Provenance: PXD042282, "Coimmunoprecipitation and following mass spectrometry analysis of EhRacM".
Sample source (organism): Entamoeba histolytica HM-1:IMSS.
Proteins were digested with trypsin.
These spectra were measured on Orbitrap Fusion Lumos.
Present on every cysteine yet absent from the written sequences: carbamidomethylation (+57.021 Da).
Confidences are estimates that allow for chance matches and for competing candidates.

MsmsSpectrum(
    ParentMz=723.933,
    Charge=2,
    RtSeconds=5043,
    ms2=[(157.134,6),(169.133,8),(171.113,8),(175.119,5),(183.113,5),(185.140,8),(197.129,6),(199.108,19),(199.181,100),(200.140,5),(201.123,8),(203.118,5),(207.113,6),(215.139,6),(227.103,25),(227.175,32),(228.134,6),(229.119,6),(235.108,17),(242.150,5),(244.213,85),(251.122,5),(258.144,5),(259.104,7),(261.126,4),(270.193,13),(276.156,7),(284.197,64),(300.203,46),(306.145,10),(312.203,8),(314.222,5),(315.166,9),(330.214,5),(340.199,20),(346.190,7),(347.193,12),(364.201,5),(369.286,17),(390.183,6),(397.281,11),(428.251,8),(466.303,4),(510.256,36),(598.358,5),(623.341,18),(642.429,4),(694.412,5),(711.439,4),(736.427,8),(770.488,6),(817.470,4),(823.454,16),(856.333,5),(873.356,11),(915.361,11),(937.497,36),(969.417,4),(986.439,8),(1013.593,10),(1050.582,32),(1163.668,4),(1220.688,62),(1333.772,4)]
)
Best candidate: IIGLLNSLIYAEK
Confidence in the match: high
Modified residues: none; Chemical formula: C68H115N15O19; Calculated mass: 1445.8494 Da; Cleavages seen: 11 of 12; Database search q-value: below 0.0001; Residues the ladder does not order: E12-K13
Assigned peaks:
  171.113 internal-IG
  183.113 internal-SL-H2O
  199.181 a2
  200.140 internal-LN-CO
  201.123 internal-SL
  207.113 internal-YA-CO
  227.175 b2
  228.134 internal-LN
  235.108 internal-YA
  258.144 y2-H2O
  276.156 y2
  284.197 b3
  315.166 internal-LNS
  347.193 y3
  369.286 a4
  397.281 b4
  428.251 internal-LLNS
  510.256 y4
  623.341 y5
  694.412 b7-NH3
  711.439 b7
  736.427 y6
  823.454 y7
  937.497 y8
  1050.582 y9
  1163.668 y10
  1220.688 y11
  1333.772 y12